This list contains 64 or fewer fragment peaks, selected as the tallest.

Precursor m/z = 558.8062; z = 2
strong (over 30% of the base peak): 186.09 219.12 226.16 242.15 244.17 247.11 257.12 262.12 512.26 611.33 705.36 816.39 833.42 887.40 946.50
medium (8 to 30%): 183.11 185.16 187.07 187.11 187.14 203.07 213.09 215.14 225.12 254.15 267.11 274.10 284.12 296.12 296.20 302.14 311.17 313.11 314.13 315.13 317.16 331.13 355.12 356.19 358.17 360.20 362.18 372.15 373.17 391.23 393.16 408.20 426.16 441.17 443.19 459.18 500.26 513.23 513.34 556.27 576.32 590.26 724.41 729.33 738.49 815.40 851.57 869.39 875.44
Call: AVIQENAFPK
Certainty: confident, 99%
Modifications: none
Theoretical neutral mass: 1115.5975 Da
Share of listed intensity explained: 34%
Species: Chlorobaculum tepidum
Peak annotations: y(2) at 244.17, y(3) at 391.23, y(5) at 576.32, y(6) at 705.36, y(7) at 833.42, y(8) at 946.50, y(2)-H2O at 226.16, y(7)-H2O at 815.40, y(7)-NH3 at 816.39, y(7)-H2O++ at 408.20, internal ENA at 315.13, internal QEN at 372.15, internal QENA at 443.19
Further peaks fit a co-eluting peptide: M(ox)VLPDTLGTGGDSHTR (3+), giving b(2) at 247.11, b(3) at 360.20, y(4) at 500.26, y(7) at 729.33, y(9) at 887.40

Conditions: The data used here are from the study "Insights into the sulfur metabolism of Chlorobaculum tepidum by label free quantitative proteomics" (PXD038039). Organism(s): Chlorobaculum tepidum TLS. The sample: material: whole cell lysate; time: 20 hours post incubation. Cleavage enzyme: trypsin. The fragments were produced by HCD.